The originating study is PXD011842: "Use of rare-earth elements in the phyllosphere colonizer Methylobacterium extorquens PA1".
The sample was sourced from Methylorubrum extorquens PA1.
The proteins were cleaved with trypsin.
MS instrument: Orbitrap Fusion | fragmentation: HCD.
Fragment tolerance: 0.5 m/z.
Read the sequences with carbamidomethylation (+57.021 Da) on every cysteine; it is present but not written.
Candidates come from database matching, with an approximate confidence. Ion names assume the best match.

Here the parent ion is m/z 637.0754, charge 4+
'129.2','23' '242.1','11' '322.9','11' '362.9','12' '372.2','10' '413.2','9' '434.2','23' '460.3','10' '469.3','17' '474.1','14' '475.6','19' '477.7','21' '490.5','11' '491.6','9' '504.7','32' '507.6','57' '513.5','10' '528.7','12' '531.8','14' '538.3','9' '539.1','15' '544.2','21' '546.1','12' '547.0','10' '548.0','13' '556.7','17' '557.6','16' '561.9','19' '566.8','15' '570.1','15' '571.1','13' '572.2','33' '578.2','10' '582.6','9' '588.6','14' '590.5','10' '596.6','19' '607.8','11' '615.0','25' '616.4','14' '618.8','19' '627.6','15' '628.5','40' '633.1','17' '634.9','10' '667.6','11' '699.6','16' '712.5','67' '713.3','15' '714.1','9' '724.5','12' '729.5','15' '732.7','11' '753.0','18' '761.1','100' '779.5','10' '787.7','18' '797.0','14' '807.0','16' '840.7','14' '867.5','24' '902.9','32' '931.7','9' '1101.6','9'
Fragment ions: 867.5 y8 | 1101.6 y10 +PH | 712.5 y13^2+ +PPK | 761.1 y14^2+ +P | 507.6 y14^3+ | 902.9 y17^2+ +PDA | 372.2 b3 +KGW | 628.5 b5 +QK | 513.5 b9^2+ | 561.9 b10^2+ +P | 129.2 y1-H2O | 724.5 b6-H2O | 787.7 y21^3+ or y15-H2O^2+
Shortlist:
#1 KGWQKNPDAPPPKPHPMGYQSGK	0.99
Modified residues: none; Formula: C115H173N33O31S; Matched intensity: 36%; Backbone bonds with an ion: 7 of 22; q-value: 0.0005; Organism: Methylorubrum extorquens; Precursor neutral mass: 2544.272 Da